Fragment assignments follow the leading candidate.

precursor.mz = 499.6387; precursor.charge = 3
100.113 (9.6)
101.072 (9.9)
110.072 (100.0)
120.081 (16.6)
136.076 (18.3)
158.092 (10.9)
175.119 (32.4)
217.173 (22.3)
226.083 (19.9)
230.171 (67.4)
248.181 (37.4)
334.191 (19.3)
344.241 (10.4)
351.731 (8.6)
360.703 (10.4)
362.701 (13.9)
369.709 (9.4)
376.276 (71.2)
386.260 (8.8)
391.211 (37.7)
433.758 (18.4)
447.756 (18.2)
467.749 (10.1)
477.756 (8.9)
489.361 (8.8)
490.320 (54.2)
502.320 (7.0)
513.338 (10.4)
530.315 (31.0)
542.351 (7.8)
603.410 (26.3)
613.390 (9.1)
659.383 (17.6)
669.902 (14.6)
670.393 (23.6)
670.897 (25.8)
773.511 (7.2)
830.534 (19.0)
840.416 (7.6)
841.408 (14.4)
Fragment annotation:
F immonium 120.081
whole tag 230.171
b2^2+ 351.731
y1 376.276
y3 490.320
Best hit: (tmt)-K(tmt)DSAFGGK(tmt) (prob. 50%); alternatively none of these (prob. 50%)

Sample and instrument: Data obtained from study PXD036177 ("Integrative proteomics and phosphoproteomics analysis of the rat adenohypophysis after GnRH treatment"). The sample material stems from Rattus norvegicus. The sample: material: adenohypophysis; multiplexed conditions: negative control and GnRH (gonadorelin) treated. The proteins had been digested by trypsin. Acquisition details: instrument Q Exactive HF, fragmentation HCD.